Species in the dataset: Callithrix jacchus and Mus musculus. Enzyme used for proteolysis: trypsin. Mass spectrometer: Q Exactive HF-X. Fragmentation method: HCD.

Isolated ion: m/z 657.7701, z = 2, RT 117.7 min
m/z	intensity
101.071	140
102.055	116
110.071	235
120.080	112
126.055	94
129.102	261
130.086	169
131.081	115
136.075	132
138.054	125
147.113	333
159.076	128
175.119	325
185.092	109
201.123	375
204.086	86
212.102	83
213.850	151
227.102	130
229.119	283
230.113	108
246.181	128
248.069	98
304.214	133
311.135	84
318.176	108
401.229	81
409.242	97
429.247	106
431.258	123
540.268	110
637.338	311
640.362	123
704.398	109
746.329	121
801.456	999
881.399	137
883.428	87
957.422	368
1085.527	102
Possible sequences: {"ASNC(+58.01)DEPMYVK": "99%"}
PTMs: carboxymethylation on C4
Chemical formula: C54H83N13O21S2
Theoretical neutral mass: 1313.5268 Da
Precursor mass error: -0.9 ppm
Source protein: Small ribosomal subunit protein eS12 (Rps12, P63323)
Organism: Mus musculus
Observed mass: 1313.526 Da
Peptide ends: one end was not made by the enzyme
Stretches of unproven order: A1-S2, N3-C4, D5-E6, P7-M8
Peak identities:
m/z 147.113: y1
m/z 637.338: y5
m/z 129.102: y1-H2O
m/z 130.086: y1-NH3
m/z 881.399: y7
m/z 136.075: Imm-Y
m/z 246.181: y2
m/z 159.076: b2
m/z 102.055: Imm-E
m/z 131.081: a2
m/z 409.242: y3